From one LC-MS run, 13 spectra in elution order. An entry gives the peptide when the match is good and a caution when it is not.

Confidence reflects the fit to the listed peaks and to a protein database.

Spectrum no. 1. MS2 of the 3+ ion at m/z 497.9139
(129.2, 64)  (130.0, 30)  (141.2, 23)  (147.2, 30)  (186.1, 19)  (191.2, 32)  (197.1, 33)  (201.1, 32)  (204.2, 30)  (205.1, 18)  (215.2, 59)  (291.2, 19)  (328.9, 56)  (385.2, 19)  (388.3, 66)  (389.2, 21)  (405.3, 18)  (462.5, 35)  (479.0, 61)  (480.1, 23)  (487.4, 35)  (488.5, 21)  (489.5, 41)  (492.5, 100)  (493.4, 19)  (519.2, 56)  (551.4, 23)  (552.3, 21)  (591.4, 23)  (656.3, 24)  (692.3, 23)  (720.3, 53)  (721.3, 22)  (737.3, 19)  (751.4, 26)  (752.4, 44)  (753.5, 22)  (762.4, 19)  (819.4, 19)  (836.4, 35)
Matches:
1. KGEITGEVHMPSGK with a sodium ion in place of a proton (+21.982 Da) (unlocalised) (90%)
Neutral mass: 1490.720 Da
Annotation: 129.2 = y1-H2O | 147.2 = y1 | 186.1 = b2 | 204.2 = y2 | 291.2 = y3 | 328.9 = y6 2+ | 388.3 = y4 | 389.2 = y4 isotope | 487.4 = b9 2+ | 519.2 = y5 | 551.4 = b5 | 591.4 = b6-NH3 | 656.3 = y6 | 737.3 = b7 | 819.4 = b8-NH3 | 836.4 = b8

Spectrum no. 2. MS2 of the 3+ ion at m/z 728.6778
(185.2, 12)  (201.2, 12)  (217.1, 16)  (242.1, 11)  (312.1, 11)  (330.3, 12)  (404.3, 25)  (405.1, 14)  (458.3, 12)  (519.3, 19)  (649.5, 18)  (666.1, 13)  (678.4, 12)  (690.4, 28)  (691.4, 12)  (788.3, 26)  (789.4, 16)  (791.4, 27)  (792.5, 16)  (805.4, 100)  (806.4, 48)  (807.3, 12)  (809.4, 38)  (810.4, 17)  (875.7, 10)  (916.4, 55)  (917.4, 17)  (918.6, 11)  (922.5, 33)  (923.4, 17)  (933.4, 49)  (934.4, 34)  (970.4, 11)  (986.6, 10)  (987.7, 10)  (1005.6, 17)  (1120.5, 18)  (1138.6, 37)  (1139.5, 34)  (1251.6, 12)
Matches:
1. EDVQHSIITDLQN(deam)GNDQTR (60%)
2. EDVQHSIITDLQNGN(deam)DQTR (35%)
Neutral mass: 2183.012 Da
Annotation, assuming the first: 217.1 = a2 | 404.3 = y3 | 519.3 = y4 | 678.4 = b6-H2O | 690.4 = y6 or b12 2+ | 788.3 = y7-NH3 or y14 2+ | 791.4 = b7-H2O | 792.5 = b7-H2O isotope | 805.4 = y7 | 806.4 = y7 isotope | 809.4 = b7 | 810.4 = b7 isotope | 916.4 = y8-NH3 | 917.4 = y8-NH3 isotope | 922.5 = b8 | 923.4 = b8 isotope | 933.4 = y8 | 934.4 = y8 isotope | 970.4 = y17 2+ | 1005.6 = b18 2+ | 1138.6 = b10 | 1139.5 = b10 isotope | 1251.6 = b11

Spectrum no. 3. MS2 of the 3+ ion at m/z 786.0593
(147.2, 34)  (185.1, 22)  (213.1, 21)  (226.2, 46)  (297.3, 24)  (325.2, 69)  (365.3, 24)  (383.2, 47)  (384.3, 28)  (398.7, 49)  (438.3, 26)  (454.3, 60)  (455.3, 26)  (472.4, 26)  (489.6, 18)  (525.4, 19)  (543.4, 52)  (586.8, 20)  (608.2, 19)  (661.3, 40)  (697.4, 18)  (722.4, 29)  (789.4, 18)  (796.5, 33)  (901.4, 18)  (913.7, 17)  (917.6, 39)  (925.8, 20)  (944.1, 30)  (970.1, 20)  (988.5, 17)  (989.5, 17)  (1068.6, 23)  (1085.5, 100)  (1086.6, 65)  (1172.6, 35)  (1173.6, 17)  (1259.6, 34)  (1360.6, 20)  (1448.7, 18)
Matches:
1. (ac)-LGSTAPQVLSTSSPAQQAENEAK (65%)
2. something else (35%)
Neutral mass: 2355.156 Da
Annotation: 147.2 = y1 | 185.1 = a2 | 213.1 = b2 | 383.2 = b4-H2O | 454.3 = b5-H2O | 472.4 = b5 | 543.4 = y10 2+ | 586.8 = y11 2+ | 661.3 = y6 | 697.4 = b7 | 789.4 = y7 | 796.5 = b8 | 917.6 = y8 | 988.5 = y9 | 1068.6 = y10-NH3 | 1085.5 = y10 | 1086.6 = y10 isotope | 1172.6 = y11 | 1173.6 = y11 isotope | 1259.6 = y12 | 1360.6 = y13

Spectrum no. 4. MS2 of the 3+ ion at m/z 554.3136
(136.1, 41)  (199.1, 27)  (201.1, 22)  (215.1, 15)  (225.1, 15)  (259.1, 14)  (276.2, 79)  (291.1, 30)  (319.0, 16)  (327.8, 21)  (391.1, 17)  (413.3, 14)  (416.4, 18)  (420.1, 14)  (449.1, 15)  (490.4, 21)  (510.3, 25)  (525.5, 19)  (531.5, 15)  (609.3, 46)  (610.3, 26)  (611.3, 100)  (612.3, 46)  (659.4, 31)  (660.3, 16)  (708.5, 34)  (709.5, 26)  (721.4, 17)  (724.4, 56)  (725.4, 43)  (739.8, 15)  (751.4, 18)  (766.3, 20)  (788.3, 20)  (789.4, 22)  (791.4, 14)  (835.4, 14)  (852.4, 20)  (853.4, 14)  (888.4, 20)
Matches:
1. (+26)-IKELVVTQLGYDTR (70%)
2. something else (30%)
Neutral mass: 1659.919 Da
Annotation: 136.1 = Y immonium | 199.1 = b3 2+ | 259.1 = y2-NH3 | 276.2 = y2 | 391.1 = y3 | 510.3 = b4 | 609.3 = b5 | 611.3 = y5 | 612.3 = y5 isotope | 708.5 = b6 | 724.4 = y6 | 835.4 = y7-NH3 | 852.4 = y7 | 853.4 = y7 isotope

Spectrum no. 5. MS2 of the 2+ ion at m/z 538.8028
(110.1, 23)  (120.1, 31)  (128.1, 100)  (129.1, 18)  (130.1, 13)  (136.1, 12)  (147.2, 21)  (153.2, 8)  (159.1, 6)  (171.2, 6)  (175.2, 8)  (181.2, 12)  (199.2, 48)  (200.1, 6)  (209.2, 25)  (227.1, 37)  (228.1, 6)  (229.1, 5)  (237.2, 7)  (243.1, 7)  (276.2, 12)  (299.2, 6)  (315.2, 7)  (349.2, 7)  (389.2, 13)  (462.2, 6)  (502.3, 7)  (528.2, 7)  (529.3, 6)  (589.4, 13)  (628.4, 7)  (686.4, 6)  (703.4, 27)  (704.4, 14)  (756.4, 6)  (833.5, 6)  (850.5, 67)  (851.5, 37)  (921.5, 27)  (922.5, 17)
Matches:
1. (ac)-LAFNSLLEK (75%)
2. something else (25%)
Neutral mass: 1075.591 Da
Annotation: 120.1 = F immonium | 128.1 = a1 | 147.2 = y1 | 199.2 = a2 | 209.2 = b2-H2O | 227.1 = b2 | 276.2 = y2 | 389.2 = y3 | 502.3 = y4 | 589.4 = y5 | 686.4 = y6-NH3 | 703.4 = y6 | 704.4 = y6 isotope | 833.5 = y7-NH3 | 850.5 = y7 | 851.5 = y7 isotope | 921.5 = y8 | 922.5 = y8 isotope

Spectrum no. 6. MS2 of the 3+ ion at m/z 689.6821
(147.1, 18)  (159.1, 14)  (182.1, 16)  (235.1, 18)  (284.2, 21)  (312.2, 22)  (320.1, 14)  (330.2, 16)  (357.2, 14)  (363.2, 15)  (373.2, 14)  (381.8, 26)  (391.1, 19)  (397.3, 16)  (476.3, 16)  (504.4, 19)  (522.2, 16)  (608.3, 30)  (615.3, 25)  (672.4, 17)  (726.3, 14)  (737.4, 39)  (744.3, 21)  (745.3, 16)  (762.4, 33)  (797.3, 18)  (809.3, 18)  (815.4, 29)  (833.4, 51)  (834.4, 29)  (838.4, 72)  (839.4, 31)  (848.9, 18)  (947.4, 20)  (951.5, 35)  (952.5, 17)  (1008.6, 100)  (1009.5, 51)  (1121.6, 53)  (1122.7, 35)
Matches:
1. (ac)-EGTIGDM(ox)AILGITESFQVK (70%)
2. something else (30%)
Neutral mass: 2066.024 Da
Annotation: 147.1 = y1 | 312.2 = b3-H2O | 330.2 = b3 | 357.2 = y3-NH3 | 381.8 = b7 2+ | 476.3 = y8 2+ | 608.3 = y5 | 615.3 = b6 | 737.4 = y6 | 744.3 = b7-H2O | 762.4 = b7 | 815.4 = b8-H2O | 833.4 = b8 | 834.4 = b8 isotope | 838.4 = y7 | 839.4 = y7 isotope | 951.5 = y8 | 952.5 = y8 isotope | 1008.6 = y9 | 1009.5 = y9 isotope | 1121.6 = y10 | 1122.7 = y10 isotope

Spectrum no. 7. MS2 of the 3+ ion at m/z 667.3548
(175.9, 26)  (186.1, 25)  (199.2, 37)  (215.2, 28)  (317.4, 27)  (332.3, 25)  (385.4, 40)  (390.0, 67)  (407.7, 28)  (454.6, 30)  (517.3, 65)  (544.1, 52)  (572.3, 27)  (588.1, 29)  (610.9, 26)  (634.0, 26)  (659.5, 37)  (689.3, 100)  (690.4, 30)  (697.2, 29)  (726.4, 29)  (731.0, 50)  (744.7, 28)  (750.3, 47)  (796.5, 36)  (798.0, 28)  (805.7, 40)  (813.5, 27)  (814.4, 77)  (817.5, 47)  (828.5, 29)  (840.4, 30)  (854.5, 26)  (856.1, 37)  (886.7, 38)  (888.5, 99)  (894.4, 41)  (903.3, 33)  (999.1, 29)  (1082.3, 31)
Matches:
1. (ac)-EM(ox)AVVLLANLAQGDSLAAR (80%)
2. something else (20%)
Neutral mass: 1999.043 Da
Annotation: 390.0 = b3 | 407.7 = b7 2+ | 517.3 = y5 | 588.1 = b5 | 689.3 = y7 | 690.4 = y7 isotope | 805.7 = y16 2+ | 814.4 = b7 | 817.5 = y8 | 888.5 = y9

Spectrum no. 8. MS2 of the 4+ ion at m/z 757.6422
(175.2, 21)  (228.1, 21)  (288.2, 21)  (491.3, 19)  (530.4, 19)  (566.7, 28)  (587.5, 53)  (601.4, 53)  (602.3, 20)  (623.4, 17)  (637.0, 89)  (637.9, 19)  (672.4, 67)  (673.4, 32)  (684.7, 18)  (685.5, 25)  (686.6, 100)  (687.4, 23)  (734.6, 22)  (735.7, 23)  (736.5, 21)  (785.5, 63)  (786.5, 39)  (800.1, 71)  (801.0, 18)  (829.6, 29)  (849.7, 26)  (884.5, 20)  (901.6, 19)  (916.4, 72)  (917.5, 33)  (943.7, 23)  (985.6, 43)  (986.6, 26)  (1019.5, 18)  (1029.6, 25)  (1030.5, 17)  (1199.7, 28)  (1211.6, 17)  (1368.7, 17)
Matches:
1. (ac)-HVDAHATLNDGVVVQVMGLLSNNNQALR (75%)
2. something else (25%)
Neutral mass: 3026.540 Da
Annotation: 175.2 = y1 | 288.2 = y2 | 491.3 = b14 3+ | 566.7 = b16 3+ | 587.5 = b11 2+ | 601.4 = y5 | 637.0 = b12 2+ | 686.6 = b13 2+ | 735.7 = b14 2+ | 800.1 = b15 2+ | 849.7 = b16 2+ | 916.4 = y8 | 917.5 = y8 isotope | 943.7 = b18 2+ | 1029.6 = y9 | 1030.5 = y9 isotope | 1199.7 = y11

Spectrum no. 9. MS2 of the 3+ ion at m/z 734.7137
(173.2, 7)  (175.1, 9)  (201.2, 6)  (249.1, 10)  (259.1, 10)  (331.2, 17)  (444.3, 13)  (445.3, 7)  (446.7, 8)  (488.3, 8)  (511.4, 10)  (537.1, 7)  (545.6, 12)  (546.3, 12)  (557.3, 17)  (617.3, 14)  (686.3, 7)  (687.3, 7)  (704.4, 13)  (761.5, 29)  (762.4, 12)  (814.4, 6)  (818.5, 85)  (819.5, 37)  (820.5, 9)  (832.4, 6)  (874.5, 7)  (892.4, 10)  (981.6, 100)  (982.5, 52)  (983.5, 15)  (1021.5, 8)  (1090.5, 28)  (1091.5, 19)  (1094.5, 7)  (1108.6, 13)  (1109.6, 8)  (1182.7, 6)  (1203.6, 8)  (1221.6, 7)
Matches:
1. (ac)-SFKPDFGAESIYGGFLLGVR (70%)
2. something else (30%)
Neutral mass: 2201.119 Da
Annotation: 175.1 = y1 | 249.1 = a2 | 259.1 = b2-H2O | 331.2 = y3 | 444.3 = y4 | 446.7 = b8 2+ | 511.4 = b9 2+ | 557.3 = y5 | 617.3 = b5 | 704.4 = y6 | 761.5 = y7 | 762.4 = y7 isotope | 814.4 = b15-H2O 2+ | 818.5 = y8 | 819.5 = y8 isotope | 874.5 = b8-H2O | 892.4 = b8 | 981.6 = y9 | 982.5 = y9 isotope | 1021.5 = b9 | 1090.5 = b10-H2O | 1091.5 = b10-H2O isotope | 1094.5 = y10 | 1108.6 = b10 | 1109.6 = b10 isotope | 1203.6 = b11-H2O | 1221.6 = b11

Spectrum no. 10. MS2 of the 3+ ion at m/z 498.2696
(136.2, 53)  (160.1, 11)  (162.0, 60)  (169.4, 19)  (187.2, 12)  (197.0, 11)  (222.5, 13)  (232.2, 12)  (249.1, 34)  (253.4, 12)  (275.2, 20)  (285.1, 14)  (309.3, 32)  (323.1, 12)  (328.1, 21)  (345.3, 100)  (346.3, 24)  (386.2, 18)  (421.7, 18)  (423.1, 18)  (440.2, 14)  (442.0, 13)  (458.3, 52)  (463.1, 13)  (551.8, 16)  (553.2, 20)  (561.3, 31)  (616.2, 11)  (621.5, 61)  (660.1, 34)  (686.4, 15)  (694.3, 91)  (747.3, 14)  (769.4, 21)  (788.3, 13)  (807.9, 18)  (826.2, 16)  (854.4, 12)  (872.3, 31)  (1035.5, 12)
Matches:
1. (ac)-LFHIDFGYILGR (85%)
2. something else (15%)
Precursor mass error: -0.3 ppm
Explained intensity: 45%
Neutral mass: 1491.787 Da
Annotation: 136.2 = Y immonium | 232.2 = y2 | 275.2 = a2 | 285.1 = b2-H2O | 328.1 = y3-NH3 | 345.3 = y3 | 440.2 = b3 | 458.3 = y4 | 553.2 = b4 | 621.5 = y5 | 660.1 = b11 2+ | 854.4 = b7-H2O | 872.3 = b7 | 1035.5 = b8

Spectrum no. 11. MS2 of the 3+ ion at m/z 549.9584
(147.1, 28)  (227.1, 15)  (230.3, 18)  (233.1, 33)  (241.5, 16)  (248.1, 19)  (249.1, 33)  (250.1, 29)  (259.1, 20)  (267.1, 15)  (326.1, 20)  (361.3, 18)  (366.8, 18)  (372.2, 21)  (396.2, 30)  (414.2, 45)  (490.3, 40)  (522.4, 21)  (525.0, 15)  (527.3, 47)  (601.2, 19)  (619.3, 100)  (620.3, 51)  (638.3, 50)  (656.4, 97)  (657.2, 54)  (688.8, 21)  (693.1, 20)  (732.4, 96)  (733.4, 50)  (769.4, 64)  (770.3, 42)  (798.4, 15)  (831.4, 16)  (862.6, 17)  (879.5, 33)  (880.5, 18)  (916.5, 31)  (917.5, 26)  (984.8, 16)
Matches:
1. (ac)-SHFIEIFLEELTK (90%)
Precursor mass error: -1.3 ppm
Explained intensity: 71%
Neutral mass: 1646.853 Da
Annotation: 147.1 = y1 | 248.1 = y2 | 249.1 = b2-H2O | 267.1 = b2 | 361.3 = y3 | 366.8 = y6 2+ | 396.2 = b3-H2O | 414.2 = b3 | 490.3 = y4 | 527.3 = b4 | 601.2 = y5-H2O | 619.3 = y5 | 620.3 = y5 isotope | 638.3 = b5-H2O | 656.4 = b5 | 657.2 = b5 isotope | 732.4 = y6 | 733.4 = y6 isotope | 769.4 = b6 | 879.5 = y7 | 880.5 = y7 isotope | 916.5 = b7

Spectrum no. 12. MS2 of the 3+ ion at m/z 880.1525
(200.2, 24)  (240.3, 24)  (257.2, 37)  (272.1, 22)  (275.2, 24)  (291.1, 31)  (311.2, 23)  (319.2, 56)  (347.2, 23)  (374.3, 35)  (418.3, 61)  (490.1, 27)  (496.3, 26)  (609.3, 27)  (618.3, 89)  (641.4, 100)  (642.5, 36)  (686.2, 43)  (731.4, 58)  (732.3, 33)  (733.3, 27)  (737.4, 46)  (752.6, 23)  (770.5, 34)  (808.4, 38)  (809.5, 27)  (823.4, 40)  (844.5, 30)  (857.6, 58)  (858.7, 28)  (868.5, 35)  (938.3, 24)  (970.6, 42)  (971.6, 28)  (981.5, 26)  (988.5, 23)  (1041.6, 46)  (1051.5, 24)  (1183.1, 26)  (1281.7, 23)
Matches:
1. (ac)-IYVAELIQQLQQQALSEPAVVQK (85%)
2. something else (15%)
Precursor mass error: -0.8 ppm
Explained intensity: 59%
Neutral mass: 2637.436 Da
Annotation: 257.2 = y2-H2O | 275.2 = y2 | 291.1 = a2 | 319.2 = b2 | 374.3 = y3 | 418.3 = b3 | 618.3 = b5 | 641.4 = y6 | 642.5 = y6 isotope | 731.4 = b6 | 732.3 = b6 isotope | 770.5 = y7 | 844.5 = b7 | 857.6 = y8 | 858.7 = y8 isotope | 970.6 = y9 | 971.6 = y9 isotope | 1041.6 = y10 | 1183.1 = b21 2+

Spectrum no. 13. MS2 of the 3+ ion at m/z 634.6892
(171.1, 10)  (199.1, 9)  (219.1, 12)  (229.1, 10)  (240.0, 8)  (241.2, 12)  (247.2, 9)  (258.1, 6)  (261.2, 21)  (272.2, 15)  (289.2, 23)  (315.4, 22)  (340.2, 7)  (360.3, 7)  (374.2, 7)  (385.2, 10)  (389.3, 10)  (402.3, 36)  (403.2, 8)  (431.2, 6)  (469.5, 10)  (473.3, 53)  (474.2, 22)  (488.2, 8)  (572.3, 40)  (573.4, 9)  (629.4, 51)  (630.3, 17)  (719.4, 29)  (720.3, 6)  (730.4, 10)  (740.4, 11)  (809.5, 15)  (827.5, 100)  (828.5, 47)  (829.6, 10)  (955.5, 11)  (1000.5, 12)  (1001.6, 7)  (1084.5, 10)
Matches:
1. (ac)-VFLAVFVEQPTPFLPR (90%)
Precursor mass error: +0.3 ppm
Explained intensity: 77%
Neutral mass: 1901.046 Da
Annotation: 261.2 = a2 | 272.2 = y2 | 289.2 = b2 | 315.4 = y5 2+ | 360.3 = b6 2+ | 374.2 = a3 | 385.2 = y3 | 402.3 = b3 | 403.2 = b3 isotope | 469.5 = y8-H2O 2+ | 473.3 = b4 | 572.3 = b5 | 573.4 = b5 isotope | 629.4 = y5 | 630.3 = y5 isotope | 719.4 = b6 | 720.3 = b6 isotope | 730.4 = y6 | 809.5 = y7-H2O | 827.5 = y7 | 828.5 = y7 isotope | 955.5 = y8 | 1084.5 = y9

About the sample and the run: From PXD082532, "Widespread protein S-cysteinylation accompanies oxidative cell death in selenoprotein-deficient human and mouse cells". Species listed for the study: Homo sapiens and Mus musculus. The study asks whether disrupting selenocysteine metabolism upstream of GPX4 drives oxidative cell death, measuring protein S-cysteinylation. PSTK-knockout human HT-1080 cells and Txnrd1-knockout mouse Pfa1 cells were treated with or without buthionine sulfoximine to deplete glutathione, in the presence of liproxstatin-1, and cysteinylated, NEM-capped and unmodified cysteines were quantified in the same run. Recorded for this sample: extract: in-gel tryptic digest. Proteolysis: trypsin. Setup: Orbitrap Fusion Lumos, HCD. Fragment tolerance: 0.5 m/z.